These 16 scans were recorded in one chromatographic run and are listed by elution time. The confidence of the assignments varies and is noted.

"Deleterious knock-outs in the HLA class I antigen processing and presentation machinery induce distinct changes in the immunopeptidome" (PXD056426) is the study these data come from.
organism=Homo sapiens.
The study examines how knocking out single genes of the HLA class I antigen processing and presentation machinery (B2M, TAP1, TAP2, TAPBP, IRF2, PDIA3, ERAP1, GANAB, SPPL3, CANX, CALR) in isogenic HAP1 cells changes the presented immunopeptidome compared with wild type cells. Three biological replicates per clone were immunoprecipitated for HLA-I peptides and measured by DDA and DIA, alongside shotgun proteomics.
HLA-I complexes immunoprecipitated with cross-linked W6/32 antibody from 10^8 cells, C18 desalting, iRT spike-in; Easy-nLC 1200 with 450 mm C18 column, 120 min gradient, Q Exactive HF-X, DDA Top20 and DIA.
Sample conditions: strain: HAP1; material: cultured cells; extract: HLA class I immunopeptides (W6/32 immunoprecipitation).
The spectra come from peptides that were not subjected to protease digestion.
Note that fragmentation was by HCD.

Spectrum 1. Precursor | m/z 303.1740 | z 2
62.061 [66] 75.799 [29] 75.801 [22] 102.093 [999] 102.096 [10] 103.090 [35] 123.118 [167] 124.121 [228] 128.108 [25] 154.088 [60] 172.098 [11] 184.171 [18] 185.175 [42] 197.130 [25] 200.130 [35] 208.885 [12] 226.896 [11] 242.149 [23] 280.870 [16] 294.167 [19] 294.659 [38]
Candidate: not identified

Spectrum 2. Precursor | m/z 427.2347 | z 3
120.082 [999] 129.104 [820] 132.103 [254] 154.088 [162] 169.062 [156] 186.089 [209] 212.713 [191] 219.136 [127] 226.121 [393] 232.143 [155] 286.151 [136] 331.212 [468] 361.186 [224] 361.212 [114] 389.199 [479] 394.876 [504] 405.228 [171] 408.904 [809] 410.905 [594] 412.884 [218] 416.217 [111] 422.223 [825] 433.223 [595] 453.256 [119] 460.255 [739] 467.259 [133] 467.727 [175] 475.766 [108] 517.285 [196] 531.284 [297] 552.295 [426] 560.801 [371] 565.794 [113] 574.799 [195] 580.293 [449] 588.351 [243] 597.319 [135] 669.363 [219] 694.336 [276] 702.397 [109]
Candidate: TEYRRQVQSL [medium, 80%]
Fragment annotation:
132.103 y1+
219.136 y2+
531.284 b8++
565.794 b9-H2O++
574.799 b9++

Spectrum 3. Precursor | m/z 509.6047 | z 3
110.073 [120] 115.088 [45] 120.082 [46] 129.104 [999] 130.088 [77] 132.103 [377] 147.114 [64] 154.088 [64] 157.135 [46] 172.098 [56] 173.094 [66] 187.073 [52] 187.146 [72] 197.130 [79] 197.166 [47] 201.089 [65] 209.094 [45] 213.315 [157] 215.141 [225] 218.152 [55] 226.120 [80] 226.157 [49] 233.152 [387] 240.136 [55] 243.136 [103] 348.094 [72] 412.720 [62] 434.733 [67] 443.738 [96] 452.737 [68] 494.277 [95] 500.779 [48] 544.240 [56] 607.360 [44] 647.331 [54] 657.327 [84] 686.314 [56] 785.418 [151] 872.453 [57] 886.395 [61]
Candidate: unassigned

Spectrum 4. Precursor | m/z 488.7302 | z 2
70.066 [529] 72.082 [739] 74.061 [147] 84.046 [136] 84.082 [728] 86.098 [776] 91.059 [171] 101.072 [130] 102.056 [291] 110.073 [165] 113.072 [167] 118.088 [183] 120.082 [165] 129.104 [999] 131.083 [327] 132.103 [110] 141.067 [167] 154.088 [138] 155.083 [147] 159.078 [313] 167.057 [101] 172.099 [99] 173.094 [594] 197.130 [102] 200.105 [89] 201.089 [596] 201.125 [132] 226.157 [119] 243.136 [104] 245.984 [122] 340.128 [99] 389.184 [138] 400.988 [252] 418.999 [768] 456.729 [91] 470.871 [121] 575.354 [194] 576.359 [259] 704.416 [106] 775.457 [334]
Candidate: GTDSHITM[Oxidation]V [low, 40%]; alternatively TGYLNYM[Oxidation]V [very low, 10%]
Fragment annotation for the first candidate:
72.082 imm. V
74.061 imm. T
86.098 imm. L/I
110.073 imm. H
118.088 y1+
131.083 a2+
141.067 b2-H2O+
159.078 b2+
201.125 y2-CH4SO+
340.128 internal-DSH
456.729 precursor-CH4SO++

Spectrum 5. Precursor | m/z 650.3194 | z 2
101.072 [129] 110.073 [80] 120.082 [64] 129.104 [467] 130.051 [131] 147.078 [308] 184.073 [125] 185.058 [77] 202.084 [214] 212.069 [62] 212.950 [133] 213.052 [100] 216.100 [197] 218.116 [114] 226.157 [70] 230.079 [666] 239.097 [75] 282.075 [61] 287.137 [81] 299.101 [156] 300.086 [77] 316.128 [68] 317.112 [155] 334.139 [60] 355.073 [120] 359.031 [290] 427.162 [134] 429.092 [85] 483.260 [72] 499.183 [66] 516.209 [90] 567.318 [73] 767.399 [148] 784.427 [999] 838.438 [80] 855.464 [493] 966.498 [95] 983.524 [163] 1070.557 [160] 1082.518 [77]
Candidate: unknown

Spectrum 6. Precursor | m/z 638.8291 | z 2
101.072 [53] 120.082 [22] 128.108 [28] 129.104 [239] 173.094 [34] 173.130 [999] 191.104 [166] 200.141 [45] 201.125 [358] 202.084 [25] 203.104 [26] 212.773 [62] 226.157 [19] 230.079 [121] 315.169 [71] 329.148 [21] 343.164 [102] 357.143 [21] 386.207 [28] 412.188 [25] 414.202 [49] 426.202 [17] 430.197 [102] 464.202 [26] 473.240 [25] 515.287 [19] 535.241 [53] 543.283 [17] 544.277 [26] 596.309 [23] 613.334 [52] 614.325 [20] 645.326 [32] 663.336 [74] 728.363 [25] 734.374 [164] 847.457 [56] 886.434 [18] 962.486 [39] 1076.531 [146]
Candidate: not identified

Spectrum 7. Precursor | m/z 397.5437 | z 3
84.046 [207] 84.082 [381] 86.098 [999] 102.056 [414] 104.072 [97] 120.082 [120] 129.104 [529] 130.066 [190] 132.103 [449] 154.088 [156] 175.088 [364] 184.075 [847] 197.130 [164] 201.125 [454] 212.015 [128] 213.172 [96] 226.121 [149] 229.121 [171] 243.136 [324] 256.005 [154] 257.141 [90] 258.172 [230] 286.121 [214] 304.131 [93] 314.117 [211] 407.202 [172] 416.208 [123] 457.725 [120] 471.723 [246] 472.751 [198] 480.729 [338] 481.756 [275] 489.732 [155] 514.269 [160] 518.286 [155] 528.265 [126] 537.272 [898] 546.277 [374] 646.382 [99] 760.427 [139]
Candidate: none found

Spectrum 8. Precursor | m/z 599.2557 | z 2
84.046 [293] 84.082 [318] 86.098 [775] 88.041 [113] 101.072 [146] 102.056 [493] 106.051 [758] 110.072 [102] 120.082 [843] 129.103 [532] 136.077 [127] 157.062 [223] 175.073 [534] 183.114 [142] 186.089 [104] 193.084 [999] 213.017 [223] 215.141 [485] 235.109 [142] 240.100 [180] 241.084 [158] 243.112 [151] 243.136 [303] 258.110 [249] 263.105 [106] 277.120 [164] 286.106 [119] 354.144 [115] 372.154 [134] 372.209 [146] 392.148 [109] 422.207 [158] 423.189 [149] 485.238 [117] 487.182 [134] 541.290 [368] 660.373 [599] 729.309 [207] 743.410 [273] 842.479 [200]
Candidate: LEGGQEDFESS [fairly high, 95%]
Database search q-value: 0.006 | Source protein: Keratin, type I cytoskeletal 9 (KRT9, P35527)
Fragment annotation:
84.046 imm. E-H2O
86.098 imm. L/I
88.041 y1-H2O+
101.072 imm. Q
102.056 imm. E
106.051 y1+
120.082 imm. F
175.073 y2-H2O+
186.089 internal-GQ
193.084 y2+
215.141 a2+
235.109 internal-DF-CO
240.100 internal-QE-H2O
243.112 internal-GGQ
243.136 b2+
258.110 internal-QE
263.105 internal-DF
277.120 internal-FE
372.154 internal-EGGQ
392.148 internal-EDF
485.238 b5+
729.309 b7+

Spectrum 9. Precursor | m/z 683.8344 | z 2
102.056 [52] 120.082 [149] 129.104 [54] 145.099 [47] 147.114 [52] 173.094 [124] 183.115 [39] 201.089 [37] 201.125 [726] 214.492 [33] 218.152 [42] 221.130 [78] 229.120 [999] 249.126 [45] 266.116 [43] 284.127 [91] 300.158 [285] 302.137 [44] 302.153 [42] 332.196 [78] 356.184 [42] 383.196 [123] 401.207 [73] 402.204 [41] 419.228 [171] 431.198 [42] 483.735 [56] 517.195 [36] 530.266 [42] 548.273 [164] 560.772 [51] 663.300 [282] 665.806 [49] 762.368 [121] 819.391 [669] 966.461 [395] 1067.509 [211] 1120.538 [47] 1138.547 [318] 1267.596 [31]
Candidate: unassigned

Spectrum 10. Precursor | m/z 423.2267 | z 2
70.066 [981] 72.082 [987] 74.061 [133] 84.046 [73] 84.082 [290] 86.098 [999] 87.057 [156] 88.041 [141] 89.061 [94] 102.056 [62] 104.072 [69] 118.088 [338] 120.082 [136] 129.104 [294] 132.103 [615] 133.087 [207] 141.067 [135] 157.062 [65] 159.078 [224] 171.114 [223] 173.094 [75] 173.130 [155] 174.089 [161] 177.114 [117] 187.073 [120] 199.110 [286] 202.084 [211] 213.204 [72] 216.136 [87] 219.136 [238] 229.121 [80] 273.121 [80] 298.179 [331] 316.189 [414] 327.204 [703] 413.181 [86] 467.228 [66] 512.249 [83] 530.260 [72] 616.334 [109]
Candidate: NSATGVPTV [fairly high, 95%]
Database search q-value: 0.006
Fragment annotation:
70.066 imm. P
72.082 imm. V
74.061 imm. T
87.057 a1+
118.088 y1+
141.067 internal-SA-H2O
159.078 internal-SA
171.114 internal-PT-CO
173.094 internal-AT
174.089 a2+
199.110 internal-PT
202.084 b2+
219.136 y2+
273.121 b3+
298.179 y3-H2O+
316.189 y3+
413.181 b5-H2O+
512.249 b6-H2O+
530.260 b6+

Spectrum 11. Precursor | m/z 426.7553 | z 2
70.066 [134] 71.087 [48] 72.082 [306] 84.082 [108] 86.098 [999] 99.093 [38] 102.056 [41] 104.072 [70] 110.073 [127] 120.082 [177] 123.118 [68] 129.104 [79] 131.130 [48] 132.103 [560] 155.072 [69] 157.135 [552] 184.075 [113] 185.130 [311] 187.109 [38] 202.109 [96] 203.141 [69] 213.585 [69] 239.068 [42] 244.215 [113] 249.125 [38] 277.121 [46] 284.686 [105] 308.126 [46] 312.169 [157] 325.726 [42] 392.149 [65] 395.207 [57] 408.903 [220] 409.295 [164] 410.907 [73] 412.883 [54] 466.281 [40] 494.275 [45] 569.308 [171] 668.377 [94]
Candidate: none found

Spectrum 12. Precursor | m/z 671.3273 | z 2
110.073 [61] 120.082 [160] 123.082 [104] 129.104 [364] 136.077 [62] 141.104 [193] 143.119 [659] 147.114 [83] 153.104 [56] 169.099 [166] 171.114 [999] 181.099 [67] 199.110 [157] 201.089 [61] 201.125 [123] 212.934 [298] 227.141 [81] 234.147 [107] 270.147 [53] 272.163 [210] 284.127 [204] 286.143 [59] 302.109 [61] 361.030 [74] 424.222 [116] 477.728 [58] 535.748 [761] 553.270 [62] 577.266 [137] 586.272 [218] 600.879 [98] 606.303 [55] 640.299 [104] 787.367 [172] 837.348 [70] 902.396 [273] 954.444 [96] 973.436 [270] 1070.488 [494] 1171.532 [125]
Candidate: unknown

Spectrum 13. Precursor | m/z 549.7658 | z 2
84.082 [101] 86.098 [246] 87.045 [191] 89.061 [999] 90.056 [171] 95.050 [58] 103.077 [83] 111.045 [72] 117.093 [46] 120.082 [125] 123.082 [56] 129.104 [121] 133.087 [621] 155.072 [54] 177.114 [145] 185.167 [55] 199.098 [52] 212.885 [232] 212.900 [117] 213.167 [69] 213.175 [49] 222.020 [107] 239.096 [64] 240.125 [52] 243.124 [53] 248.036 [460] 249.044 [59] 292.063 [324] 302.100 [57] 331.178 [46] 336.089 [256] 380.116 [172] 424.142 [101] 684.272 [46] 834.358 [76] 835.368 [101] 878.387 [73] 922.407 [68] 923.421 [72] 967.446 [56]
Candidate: unknown

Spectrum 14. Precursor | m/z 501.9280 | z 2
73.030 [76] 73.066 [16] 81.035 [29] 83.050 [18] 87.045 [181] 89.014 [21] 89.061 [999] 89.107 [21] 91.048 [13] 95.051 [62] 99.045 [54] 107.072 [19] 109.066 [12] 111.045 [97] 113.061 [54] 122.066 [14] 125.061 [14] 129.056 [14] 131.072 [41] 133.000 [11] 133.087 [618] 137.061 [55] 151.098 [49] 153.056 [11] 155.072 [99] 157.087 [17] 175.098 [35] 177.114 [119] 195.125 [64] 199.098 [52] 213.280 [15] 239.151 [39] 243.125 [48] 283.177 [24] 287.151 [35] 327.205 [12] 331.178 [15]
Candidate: unknown

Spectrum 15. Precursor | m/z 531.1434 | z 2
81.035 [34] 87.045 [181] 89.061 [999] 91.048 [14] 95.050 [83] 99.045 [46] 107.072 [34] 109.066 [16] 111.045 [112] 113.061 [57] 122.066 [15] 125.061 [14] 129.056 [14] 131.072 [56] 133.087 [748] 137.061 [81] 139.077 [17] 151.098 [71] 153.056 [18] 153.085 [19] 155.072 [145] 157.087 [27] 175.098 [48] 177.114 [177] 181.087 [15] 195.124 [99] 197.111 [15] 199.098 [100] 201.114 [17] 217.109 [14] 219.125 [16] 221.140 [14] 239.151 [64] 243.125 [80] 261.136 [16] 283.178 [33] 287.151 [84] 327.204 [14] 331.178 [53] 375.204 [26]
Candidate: unknown

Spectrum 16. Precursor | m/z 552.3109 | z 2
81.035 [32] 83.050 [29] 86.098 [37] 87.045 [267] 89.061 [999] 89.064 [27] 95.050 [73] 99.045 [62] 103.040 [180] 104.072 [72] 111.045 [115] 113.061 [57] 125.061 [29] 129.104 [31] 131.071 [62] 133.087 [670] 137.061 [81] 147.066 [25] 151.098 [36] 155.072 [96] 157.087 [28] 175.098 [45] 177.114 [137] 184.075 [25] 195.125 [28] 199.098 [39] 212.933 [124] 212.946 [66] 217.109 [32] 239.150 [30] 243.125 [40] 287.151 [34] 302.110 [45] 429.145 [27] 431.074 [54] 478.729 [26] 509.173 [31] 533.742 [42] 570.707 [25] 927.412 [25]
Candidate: unidentified